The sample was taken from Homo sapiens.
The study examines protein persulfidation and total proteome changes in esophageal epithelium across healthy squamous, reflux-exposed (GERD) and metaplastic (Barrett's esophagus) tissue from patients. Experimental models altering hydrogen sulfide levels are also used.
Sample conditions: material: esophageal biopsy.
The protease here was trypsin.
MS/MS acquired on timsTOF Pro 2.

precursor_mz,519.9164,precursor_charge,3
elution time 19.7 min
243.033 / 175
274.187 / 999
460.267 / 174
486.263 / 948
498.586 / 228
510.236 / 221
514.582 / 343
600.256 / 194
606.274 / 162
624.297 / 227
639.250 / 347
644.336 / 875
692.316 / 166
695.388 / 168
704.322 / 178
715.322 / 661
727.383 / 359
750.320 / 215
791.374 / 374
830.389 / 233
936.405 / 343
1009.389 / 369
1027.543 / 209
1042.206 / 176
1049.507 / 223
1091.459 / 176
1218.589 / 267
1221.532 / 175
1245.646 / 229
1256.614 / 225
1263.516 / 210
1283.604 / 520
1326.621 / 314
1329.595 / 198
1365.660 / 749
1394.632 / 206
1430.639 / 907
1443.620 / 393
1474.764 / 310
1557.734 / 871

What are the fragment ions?
y2 274.187; y4 486.263; y6 644.336; precursor 1557.734; y12++ 715.322; y7 791.374; precursor-CH4SO+++ 498.586; b4 510.236; b12++ 692.316; y10++ 606.274

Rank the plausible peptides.
KFAM[+31.9898]KEM[+15.9949]GTPDVR (prob. 90%)

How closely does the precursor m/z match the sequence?
Referenced to the computed m/z of 519.9182, the error is -3.4 ppm.

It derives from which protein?
Large ribosomal subunit protein eL31 (RPL31, P62899), residues 51 to 63.

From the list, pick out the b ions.
b4 and b12.